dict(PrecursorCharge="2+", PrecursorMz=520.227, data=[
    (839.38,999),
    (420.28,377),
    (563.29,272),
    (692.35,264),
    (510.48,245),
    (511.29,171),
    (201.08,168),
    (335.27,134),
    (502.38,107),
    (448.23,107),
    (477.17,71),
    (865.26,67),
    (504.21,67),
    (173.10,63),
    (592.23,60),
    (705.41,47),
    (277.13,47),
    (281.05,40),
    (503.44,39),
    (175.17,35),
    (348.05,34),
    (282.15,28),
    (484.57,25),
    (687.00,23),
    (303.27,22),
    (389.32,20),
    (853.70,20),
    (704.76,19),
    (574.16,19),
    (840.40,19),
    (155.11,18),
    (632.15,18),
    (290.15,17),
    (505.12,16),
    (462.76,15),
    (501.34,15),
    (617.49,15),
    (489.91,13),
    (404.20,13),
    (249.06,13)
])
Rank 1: AEFEDIC(+57.02)R
Reliability: 0.99
Modifications: carbamidomethylation on C7
Chemical formula: C43H66N12O16S
Intensity explained: 72%
Cleavages seen: 6 of 7
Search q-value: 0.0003
Order not shown by the fragments: A1-E2
Peak identities: 173.10 a2, 175.17 y1, 201.08 b2, 335.27 y2, 348.05 b3, 420.28 y6++, 448.23 y3, 477.17 b4, 563.29 y4, 592.23 b5, 692.35 y5, 705.41 b6, 839.38 y6, 840.40 y6 isotope, 865.26 b7

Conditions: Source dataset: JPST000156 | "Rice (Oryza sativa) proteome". Taxon: Oryza sativa. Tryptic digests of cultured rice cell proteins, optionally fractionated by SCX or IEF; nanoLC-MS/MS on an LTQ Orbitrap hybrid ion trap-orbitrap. Experimental condition: material: undifferentiated cultured cells; extract: tryptic digest; fraction: IEF fraction 1. The proteins had been digested by trypsin. The instrument was LTQ Orbitrap. Fragment m/z values are accurate only to about 0.5.